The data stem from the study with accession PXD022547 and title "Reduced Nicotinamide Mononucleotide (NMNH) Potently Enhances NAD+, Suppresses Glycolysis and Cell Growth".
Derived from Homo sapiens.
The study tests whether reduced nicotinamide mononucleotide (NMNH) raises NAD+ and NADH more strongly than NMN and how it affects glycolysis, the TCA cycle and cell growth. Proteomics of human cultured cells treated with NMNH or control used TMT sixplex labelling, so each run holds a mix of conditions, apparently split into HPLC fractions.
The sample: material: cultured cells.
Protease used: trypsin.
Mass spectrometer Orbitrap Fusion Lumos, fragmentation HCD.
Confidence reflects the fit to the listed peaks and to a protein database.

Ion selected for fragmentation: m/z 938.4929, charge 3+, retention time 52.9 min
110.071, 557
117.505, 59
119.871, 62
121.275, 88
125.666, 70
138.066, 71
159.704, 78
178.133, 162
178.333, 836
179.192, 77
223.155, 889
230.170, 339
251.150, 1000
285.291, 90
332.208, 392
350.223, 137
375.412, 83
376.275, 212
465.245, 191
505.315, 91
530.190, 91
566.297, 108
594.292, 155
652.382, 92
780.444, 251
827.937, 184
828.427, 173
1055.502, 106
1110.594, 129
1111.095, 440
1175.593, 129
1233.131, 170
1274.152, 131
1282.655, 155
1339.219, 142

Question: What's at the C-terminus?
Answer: Lysine, K.

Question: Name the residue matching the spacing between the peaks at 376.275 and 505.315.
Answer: Observed difference: 129.040. Matching residue: glutamate (E). Residue mass: 129.043.

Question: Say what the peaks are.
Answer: H immonium (110.071), a2 (223.155), whole tag (230.170), b2 (251.150), b3-H2O (332.208), y1 (376.275), b4 (465.245), y2 (505.315), a5 (566.297), b5 (594.292), y3 (652.382), y4 (780.444), y9(2+) (827.937), y6 (1055.502), y14(2+) (1110.594)

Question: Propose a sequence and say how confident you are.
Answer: HLVDEPQNLIK(+229.16)QNC(+57.02)DQFEK(+229.16) (secure)

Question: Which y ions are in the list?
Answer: y1, y2, y3, y4, y6, y9 and y14.

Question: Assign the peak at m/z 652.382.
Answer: The signal at m/z 652.382 corresponds to y3, namely the last 3 residues (FEK), charge 1+.